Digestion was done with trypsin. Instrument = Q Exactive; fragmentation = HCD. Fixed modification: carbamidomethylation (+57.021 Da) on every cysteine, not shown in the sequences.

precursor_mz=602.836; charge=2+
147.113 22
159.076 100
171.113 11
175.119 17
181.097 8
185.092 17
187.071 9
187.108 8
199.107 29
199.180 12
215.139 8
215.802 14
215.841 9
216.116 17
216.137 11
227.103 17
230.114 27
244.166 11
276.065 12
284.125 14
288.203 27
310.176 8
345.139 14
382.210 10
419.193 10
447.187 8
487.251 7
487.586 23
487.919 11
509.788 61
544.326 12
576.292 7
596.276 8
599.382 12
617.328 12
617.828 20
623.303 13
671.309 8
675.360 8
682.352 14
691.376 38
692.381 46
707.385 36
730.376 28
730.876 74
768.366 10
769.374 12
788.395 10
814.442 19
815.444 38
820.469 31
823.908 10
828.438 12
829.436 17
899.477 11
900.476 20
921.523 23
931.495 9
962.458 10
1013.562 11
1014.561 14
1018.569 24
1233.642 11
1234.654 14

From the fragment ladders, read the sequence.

The neutral mass calculated from the precursor m/z 602.836 and charge 2+ is 1203.657 Da.

Series: y; read from: C-terminus; start: water plus a proton (19.018):
y1 175.119: +156.101 = R
y2 288.203: +113.084 = L/I
y4 544.326: +256.123 = a gap consistent with Q + Q
y5 707.385: +163.059 = Y
y6 820.469: +113.084 = L/I
y7 921.523: +101.054 = T
y8 1018.569: +97.046 = P
Difference between MH+ and the last y ion: 186.10 = a gap, perhaps W, or S + V

From these steps alone: [186.10]PTLY[256.123]LR. Mass does not tell L from I, so L stands for either.

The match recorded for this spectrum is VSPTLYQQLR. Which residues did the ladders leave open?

The gap of 186.10 is VS, calculated 186.100.
The gap of 256.123 is QQ, calculated 256.117.
The peptide's calculated mass is 1203.661 Da.

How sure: high, 99%
Fragment ions:
  509.788 y8++
  707.385 y5+
  820.469 y6+
  288.203 y2+
  1018.569 y8+
  921.523 y7+
  175.119 y1+
  544.326 y4+
  187.108 b2+
Another precursor seems to contribute: SAADPEGYLAHPVNAYK (3+), giving y1+ 147.113, b2+ 159.076, b3+ 230.114, y2+ 310.176, b4+ 345.139, y6+ 691.376, y7+ 828.438, y8+ 899.477